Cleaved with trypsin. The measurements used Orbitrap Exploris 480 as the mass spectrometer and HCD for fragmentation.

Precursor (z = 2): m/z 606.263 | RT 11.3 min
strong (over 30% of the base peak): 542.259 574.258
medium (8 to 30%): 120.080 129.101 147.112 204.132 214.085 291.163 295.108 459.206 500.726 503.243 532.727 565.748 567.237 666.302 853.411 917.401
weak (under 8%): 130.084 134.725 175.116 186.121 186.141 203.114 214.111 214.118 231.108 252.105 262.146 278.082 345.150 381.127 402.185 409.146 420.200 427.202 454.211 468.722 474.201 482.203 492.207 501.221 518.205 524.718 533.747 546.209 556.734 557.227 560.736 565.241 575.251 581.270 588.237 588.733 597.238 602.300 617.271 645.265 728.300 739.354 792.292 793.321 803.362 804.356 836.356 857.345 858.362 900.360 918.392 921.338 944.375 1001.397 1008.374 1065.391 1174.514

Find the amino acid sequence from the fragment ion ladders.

Neutral precursor mass: 1210.511 Da, from m/z 606.263 at charge 2+.

y series | from C-terminus | start H2O + H+ (19.018):
y1 147.112: +128.094 = K
y2 204.132: +57.020 = G
y3 291.163: +87.031 = S
y4 420.200: +129.037 = E
y5 567.237: +147.037 = M(+15.99)
y6 666.302: +99.065 = V
y7 803.362: +137.060 = H
y8 917.401: +114.039 = N
From the final y ion to the whole peptide (MH+): 294.12 = a gap that fits F + F, or F + M(+15.99), or M + Y (order open)

The b ions, taken from the N-terminus, build up from a proton (1.007):
b2 295.108: +294.101 = a gap that fits F + M(+15.99), or M + Y (order open)
b3 409.146: +114.038 = N
b4 546.209: +137.063 = H
b5 645.265: +99.056 = V
b7 921.338: +276.073 = a gap that fits E + M(+15.99) (order open)
b8 1008.374: +87.036 = S
b9 1065.391: +57.017 = G
Step from the last b ion to MH+ less water: 128.12 = K

Result: {294.101}NHVM[Oxidation]ESGK, incomplete where a mass is shown.

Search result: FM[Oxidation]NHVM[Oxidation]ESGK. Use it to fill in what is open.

294.101 = FM[Oxidation] (calculated 294.104)
The whole peptide comes to 1210.511 Da, against 1210.511 measured.

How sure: firm, 99%
Annotation: 120.08 [imm. F], 129.10 [y1-H2O], 130.08 [y1-NH3], 147.11 [y1], 186.12 [y2-H2O], 204.13 [y2], 231.11 [b2-CH4SO], 291.16 [y3], 295.11 [b2], 345.15 [b3-CH4SO], 402.19 [y7^2], 409.15 [b3], 420.20 [y4], 459.21 [y8^2], 500.73 [y9-CH4SO^2], 503.24 [y5-CH4SO], 532.73 [y9^2], 546.21 [b4], 567.24 [y5], 574.26 [parent-CH4SO^2], 645.27 [b5], 666.30 [y6], 803.36 [y7], 853.41 [y8-CH4SO], 917.40 [y8], 921.34 [b7], 1001.40 [b9-CH4SO], 1008.37 [b8], 1065.39 [b9]